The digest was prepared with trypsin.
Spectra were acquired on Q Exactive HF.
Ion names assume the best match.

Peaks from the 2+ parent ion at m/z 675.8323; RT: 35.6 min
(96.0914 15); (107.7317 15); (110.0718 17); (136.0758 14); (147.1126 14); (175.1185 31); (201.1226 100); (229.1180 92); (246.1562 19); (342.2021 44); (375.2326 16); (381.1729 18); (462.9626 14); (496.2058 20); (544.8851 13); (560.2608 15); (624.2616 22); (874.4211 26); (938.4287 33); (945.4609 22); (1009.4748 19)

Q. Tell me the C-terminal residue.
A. Lysine, K.

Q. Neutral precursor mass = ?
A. Multiplying (m/z − 1.00728) by 2 gives a neutral mass of 1349.650 Da.

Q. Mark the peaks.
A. 147.1126 (y1 +K), 381.1729 (y3 +M[Oxidation]S), 496.2058 (y4 +D), 624.2616 (y5 +Q), 938.4287 (y8 +SQV), 1009.4748 (y9 +A), 229.1180 (b2 +DI), 342.2021 (b3 +L), 874.4211 (y8-64), 945.4609 (y9-64), 201.1226 (a2)

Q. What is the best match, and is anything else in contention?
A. DILASQVQDM[Oxidation]SK
Probability correct: 0.99